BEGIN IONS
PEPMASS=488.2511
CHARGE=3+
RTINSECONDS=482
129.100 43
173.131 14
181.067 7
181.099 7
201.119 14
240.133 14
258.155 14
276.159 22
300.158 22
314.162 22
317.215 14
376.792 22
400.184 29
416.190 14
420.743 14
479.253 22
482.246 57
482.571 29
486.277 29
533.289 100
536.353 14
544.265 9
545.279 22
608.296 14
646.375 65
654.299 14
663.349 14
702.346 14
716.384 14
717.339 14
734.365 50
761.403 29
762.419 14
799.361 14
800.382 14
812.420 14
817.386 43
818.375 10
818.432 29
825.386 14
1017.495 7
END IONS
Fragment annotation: 533.289 y5; 646.375 y6; 482.246 precursor-H2O+++; 482.571 precursor-NH3+++; 761.403 y7; 400.184 b9-H2O++; 818.432 y8; 314.162 b7-H2O++; 317.215 y3; 608.296 y13-H2O++; 702.346 b8; 799.361 b9-H2O; 544.265 b6; 1017.495 b11
Possible sequences:
1. TKGEAGTGDISEAVK - near certain
Mods: none
Theoretical neutral mass: 1461.7311 Da
Error: +0.3 ppm
Residues whose order the peaks leave open: T1-G6, A13-K15

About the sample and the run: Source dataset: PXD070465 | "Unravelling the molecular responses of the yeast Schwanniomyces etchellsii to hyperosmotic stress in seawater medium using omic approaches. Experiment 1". The protease here was trypsin. Data acquired on TripleTOF 6600+.